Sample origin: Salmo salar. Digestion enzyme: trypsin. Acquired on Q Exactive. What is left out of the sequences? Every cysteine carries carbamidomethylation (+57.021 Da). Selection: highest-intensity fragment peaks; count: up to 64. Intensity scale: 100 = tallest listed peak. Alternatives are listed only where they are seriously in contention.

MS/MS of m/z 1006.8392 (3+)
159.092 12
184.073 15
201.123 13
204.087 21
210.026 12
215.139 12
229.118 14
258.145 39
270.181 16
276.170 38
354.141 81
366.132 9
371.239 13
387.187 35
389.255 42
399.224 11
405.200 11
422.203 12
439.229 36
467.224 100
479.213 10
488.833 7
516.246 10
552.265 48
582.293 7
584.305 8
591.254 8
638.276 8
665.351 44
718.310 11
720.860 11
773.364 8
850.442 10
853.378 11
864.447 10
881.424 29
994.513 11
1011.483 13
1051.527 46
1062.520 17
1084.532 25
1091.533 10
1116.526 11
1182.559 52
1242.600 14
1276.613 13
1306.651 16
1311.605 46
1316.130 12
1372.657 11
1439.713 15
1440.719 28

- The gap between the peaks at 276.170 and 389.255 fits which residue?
  The gap is 113.085, which matches leucine or isoleucine (L/I), residue mass 113.084.

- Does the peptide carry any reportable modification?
  No reportable modification.

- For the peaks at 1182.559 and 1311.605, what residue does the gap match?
  The difference is 129.046, which corresponds to glutamate (E), residue mass 129.043.

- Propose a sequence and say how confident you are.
  FKLEQSYDLIDNLKEMGLTDLFEEK
Certainty: firm, 99%

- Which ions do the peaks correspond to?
  internal-DL-CO at 201.12 | internal-LT at 215.14 | internal-DL at 229.12 | y2-H2O at 258.15 | b2 at 276.17 | internal-SYD at 366.13 | b3-H2O at 371.24 | y3-H2O at 387.19 | b3 at 389.26 | y3 at 405.20 | internal-SYDL at 479.21 | y4 at 552.27 | y5 at 665.35 | y7 at 881.42 | y8 at 994.51 | b8 at 1011.48 | y9 at 1051.53 | y10 at 1182.56 | y21-NH3++ at 1242.60 | y22-H2O++ at 1306.65 | y11 at 1311.61 | y12 at 1439.71